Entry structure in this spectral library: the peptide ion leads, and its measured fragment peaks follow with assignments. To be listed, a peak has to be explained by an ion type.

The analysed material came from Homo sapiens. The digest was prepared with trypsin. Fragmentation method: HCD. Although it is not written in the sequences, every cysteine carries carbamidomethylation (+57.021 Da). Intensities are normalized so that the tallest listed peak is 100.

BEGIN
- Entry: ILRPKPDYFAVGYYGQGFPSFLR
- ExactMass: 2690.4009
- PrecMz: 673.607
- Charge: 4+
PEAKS
101.071/6% [Q immonium]
120.081/66% [F immonium]
136.075/76% [Y immonium]
175.118/8% [y1]
186.087/7% [internal GQ]
243.108/4% [internal GQG]
310.181/17% [y5++]
383.275/18% [b3]
435.270/4% [y3]
522.303/12% [y4]
601.339/7% [b10++]
602.334/7% [y5-NH3]
619.355/100% [y5]
642.665/5% [b17+++]
650.868/6% [b11++]
679.384/12% [b12++]
760.915/18% [b13++]
766.427/8% [y6]
823.445/35% [y7]
842.443/4% [b14++]
951.493/5% [y8]
963.491/5% [b17++]
964.000/7% [b17++ M+1]
1008.526/9% [y9]
END
Match probability: 99%

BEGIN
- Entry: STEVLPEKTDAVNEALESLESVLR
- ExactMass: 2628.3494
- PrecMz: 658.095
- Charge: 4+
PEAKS
102.056/33% [E immonium]
161.092/13% [a2]
171.077/24% [b2-H2O]
175.119/27% [y1]
189.087/19% [b2]
288.203/18% [y2]
300.119/29% [b3-H2O]
315.130/10% [internal NEA]
318.130/38% [b3]
387.272/13% [y3]
399.189/11% [b4-H2O]
417.198/45% [b4]
474.304/64% [y4]
530.283/24% [b5]
585.336/11% [y5-H2O]
603.346/100% [y5]
642.311/15% [internal PEKTDA]
716.430/30% [y6]
757.370/14% [b14++]
803.463/75% [y7]
914.499/15% [y8-H2O]
932.505/67% [y8]
1045.589/25% [y9]
END
Match probability: 99%

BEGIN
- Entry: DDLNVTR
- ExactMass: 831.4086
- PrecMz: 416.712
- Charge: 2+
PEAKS
112.088/1% [R-NH3 immonium]
157.109/1% [y1-H2O]
158.093/7% [y1-NH3]
175.119/44% [y1]
183.113/5% [internal VT-H2O]
186.124/4% [internal NV-CO]
201.124/11% [internal VT]
203.067/26% [a2]
214.119/5% [internal NV]
228.135/12% [internal LN]
229.119/1% [internal DL]
231.062/30% [b2]
258.157/1% [y2-H2O]
259.140/15% [y2-NH3]
276.167/40% [y2]
315.168/2% [internal NVT]
316.150/1% [a3]
326.136/3% [b3-H2O]
327.203/1% [internal LNV]
344.145/4% [b3]
357.225/2% [y3-H2O]
358.209/3% [y3-NH3]
375.236/48% [y3]
458.189/1% [b4]
471.267/1% [y4-H2O]
472.252/23% [y4-NH3]
489.279/100% [y4]
585.341/6% [y5-NH3]
602.363/50% [y5]
717.389/1% [y6]
END
Match probability: 99%

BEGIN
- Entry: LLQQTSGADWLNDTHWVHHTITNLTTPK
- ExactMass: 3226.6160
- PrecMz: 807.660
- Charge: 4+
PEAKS
226.154/27% [y2-H2O]
227.175/65% [b2]
239.113/25% [internal TH]
242.150/23% [internal LQ]
244.165/100% [y2]
257.123/44% [internal QQ]
345.212/33% [y3]
355.234/32% [b3]
563.316/42% [y10++]
747.362/49% [b19+++]
772.058/19% [y19+++]
774.433/48% [y7]
834.421/29% [y14-NH3++]
853.086/39% [y22+++]
882.097/30% [y23+++]
882.434/70% [y23+++ M+1]
887.517/23% [y8]
893.475/33% [y15++]
915.783/44% [y24+++]
916.116/82% [y24+++ M+1]
950.980/23% [y16++]
988.562/50% [y9]
995.486/54% [b26+++]
1008.008/90% [y17++]
1064.553/50% [y18++]
1125.628/35% [y10]
1279.127/20% [y22++]
1322.639/24% [y23++]
1373.163/20% [y24++]
END
Match probability: 99%